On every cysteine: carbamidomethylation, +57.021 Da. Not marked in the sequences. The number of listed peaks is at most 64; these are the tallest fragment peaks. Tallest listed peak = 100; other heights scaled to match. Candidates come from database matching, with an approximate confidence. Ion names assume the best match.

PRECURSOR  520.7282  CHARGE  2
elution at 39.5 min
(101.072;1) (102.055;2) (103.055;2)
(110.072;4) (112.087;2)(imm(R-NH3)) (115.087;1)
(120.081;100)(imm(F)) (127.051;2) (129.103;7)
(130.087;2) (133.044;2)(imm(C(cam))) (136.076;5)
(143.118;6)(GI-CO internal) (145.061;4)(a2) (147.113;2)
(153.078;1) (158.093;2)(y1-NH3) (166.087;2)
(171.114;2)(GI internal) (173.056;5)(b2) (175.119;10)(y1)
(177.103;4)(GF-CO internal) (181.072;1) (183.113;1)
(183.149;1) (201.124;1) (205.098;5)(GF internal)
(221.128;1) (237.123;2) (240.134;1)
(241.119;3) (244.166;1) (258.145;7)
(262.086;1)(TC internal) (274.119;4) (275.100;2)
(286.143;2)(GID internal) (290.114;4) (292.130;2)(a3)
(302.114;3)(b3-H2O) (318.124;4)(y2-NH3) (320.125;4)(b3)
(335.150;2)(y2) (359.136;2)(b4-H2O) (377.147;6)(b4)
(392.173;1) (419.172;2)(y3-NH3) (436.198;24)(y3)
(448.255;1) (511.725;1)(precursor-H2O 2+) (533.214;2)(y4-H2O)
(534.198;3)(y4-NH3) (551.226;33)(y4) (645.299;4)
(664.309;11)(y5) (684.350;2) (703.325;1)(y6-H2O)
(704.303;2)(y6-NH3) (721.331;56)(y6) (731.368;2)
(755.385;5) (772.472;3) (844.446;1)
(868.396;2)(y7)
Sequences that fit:
#1 DGFGIDTCR [99%]
Mods: only the fixed ones
Chemical formula: C42H65N13O16S
Share of listed intensity explained: 79%
From protein: Calpain small subunit 1 (CAPNS1, P04632)
Protein positions: 137-145
Species: Homo sapiens
Observed mass: 1039.442 Da
Cleavage: one end was not made by the enzyme
Order not shown by the fragments: D1-G2

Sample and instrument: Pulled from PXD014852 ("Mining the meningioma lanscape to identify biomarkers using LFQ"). Sample organism: Homo sapiens. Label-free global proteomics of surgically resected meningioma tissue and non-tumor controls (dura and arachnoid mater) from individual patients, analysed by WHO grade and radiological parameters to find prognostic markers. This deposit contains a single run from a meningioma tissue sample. Conditions of this sample: material: brain tumor tissue; clinical group: meningioma. Peptides were generated by digestion with trypsin. For these measurements the instrument was Q Exactive and fragmentation was done by HCD.